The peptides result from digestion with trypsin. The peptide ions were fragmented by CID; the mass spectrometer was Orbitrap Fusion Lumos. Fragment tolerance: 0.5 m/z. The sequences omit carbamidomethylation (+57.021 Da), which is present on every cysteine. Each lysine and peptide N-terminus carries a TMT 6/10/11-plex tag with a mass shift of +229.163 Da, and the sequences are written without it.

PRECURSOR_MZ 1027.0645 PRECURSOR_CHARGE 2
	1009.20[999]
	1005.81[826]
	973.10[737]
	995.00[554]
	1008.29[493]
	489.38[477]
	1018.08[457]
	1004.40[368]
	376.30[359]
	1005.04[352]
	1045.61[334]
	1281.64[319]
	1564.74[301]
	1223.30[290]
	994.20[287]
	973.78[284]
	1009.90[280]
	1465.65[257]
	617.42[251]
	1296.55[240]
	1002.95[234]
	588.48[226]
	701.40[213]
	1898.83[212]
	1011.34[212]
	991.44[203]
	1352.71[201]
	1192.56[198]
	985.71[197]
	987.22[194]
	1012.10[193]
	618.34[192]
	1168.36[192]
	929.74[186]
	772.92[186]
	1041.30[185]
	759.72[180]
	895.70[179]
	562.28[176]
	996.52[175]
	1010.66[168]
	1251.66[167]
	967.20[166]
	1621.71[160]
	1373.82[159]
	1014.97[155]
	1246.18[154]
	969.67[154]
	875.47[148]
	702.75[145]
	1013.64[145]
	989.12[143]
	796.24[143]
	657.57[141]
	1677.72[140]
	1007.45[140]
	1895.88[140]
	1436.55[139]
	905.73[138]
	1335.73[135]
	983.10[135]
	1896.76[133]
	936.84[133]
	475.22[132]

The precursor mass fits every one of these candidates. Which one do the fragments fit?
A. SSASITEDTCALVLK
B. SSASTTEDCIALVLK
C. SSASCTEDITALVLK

Selected: B, SSASTTEDCIALVLK. Compare the matched b and y ions: 13 for A, 15 for B and 12 for C.

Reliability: near certain
Fragment ions: 376.30 y1 or a2 | 475.22 b3 | 489.38 y2 | 562.28 b4 | 588.48 y3 | 701.40 y4 | 875.47 b7-18 | 1008.29 b8 | 1018.08 prec-18(2+) | 1045.61 y7 | 1168.36 b9 | 1281.64 b10 | 1352.71 b11 | 1373.82 y10-17 | 1465.65 b12 | 1564.74 b13 | 1677.72 b14